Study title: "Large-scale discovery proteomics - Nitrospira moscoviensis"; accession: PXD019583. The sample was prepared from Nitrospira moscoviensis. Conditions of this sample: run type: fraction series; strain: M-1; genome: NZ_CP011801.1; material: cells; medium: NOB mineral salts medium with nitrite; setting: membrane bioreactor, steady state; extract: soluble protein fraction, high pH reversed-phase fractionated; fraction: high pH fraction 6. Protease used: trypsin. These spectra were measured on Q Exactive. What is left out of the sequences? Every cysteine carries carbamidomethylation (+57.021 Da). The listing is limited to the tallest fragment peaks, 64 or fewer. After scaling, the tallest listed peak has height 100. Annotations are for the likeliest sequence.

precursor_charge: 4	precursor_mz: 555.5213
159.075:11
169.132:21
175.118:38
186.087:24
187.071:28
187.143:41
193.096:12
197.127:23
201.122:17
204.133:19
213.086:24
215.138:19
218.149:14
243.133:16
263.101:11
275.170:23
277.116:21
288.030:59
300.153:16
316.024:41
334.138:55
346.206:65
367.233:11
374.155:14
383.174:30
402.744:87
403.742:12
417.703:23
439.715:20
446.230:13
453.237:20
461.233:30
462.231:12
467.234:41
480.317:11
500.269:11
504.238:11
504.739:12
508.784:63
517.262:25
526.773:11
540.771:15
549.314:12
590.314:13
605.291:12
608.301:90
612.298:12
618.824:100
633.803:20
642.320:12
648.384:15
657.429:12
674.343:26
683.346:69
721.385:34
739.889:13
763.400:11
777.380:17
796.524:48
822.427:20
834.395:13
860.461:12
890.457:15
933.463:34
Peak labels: y6 608.301, y4 346.206, int(FEG) 334.138, b8²⁺ 467.234, y7 721.385, b8 933.463, y5 461.233, b4 517.262, y3 275.170, b7²⁺ 417.703, y8 822.427, b11²⁺ 633.803, y2-NH3 201.122, b6 777.380, b9²⁺ 540.771, y2 218.149, b3 446.230, b7 834.395, b10²⁺ 605.291
Candidate peptides: {"[Carbamyl]-KHHAPYGVFEGMTIFDAGAK": "80%"}
Observed mass: 2218.056 Da